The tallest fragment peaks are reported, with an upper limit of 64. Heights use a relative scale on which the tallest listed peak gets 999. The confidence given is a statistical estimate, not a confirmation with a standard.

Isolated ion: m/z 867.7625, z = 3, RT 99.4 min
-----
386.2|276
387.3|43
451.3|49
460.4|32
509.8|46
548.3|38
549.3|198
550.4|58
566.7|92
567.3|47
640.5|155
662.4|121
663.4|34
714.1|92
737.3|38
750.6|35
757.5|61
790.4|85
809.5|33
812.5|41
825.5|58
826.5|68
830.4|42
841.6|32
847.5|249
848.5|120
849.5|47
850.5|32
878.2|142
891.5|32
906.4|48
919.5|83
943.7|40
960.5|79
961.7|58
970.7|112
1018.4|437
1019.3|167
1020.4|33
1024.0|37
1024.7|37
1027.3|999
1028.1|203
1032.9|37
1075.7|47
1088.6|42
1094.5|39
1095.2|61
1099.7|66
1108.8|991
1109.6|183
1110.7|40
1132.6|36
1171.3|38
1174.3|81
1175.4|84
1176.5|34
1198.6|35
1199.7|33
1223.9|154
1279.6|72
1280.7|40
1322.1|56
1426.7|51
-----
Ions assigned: y3 +MVH = 386.2, y4 +Y = 549.3, y5 +L = 662.4, y6 +Q = 790.4, y7 +G = 847.5, y8 +I = 960.5, y9 +Q = 1088.6, b2 +(+304.21)-QD = 548.3, b6 = 919.5, b7 +V = 1018.4, b9 +GG = 1132.6, b10 +F = 1279.6, b10++ = 640.5, b11 +F = 1426.7, b11++ = 714.1, b12++ +S = 757.5, b14++ +QI = 878.2, b16++ +GQ = 970.7, b17++ +L = 1027.3, b18++ +Y = 1108.8, b19++ +M = 1174.3, b20++ +V = 1223.9, b13-H2O++ = 812.5, a6 = 891.5, y3 isotope = 387.3, y4 isotope = 550.4, y5 isotope = 663.4, y8 isotope = 961.7, b7 isotope = 1019.3, b10 isotope = 1280.7
Leading candidate: (+304.21)-QDGNEAVGGFFSQIGQLYMVH - very strong
Modified residues: a TMTpro tag on the N-terminus
Molecular formula: C110[13C]7H174N28[15N]2O35S
Explained intensity: 72%
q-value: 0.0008
Protein's organism: Homo sapiens
Precursor neutral mass: 2600.266 Da
Cleavage: one end was not made by the enzyme

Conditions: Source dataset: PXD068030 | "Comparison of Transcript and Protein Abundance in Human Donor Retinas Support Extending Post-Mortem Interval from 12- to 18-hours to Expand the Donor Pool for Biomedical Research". Sample from Homo sapiens. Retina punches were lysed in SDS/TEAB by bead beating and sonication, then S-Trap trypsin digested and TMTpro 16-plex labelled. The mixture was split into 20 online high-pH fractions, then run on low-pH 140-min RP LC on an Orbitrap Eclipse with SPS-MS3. Conditions of this sample: material: retina (macular punch inferior to fovea); mixed in multiplex: post-mortem interval 12 h and 18 h, 7 donors; fraction: high pH fraction 30% acetonitrile. Digestion: trypsin. The peptide ions were fragmented by CID; the mass spectrometer was Orbitrap Eclipse. MS2 resolution: low (0.5 m/z tolerance).